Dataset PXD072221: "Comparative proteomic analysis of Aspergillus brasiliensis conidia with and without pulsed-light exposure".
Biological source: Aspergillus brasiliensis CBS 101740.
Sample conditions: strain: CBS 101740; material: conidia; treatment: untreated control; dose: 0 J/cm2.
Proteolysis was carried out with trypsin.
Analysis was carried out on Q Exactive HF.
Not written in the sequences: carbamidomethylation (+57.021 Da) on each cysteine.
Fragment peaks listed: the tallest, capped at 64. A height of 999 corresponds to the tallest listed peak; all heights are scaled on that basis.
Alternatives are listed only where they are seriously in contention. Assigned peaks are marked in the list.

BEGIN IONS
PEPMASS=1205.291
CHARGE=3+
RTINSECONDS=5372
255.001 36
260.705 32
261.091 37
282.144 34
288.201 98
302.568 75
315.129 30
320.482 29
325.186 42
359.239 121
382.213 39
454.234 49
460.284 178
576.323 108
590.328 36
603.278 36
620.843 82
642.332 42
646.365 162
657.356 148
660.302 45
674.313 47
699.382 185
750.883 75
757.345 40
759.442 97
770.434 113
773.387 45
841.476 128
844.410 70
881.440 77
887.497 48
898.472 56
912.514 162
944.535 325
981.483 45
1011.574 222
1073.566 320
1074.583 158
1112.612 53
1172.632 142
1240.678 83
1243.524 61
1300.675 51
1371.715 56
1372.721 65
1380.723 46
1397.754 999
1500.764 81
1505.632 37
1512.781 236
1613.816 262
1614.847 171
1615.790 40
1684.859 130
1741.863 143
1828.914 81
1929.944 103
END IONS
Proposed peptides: unassigned
Neutral mass: 3612.851 Da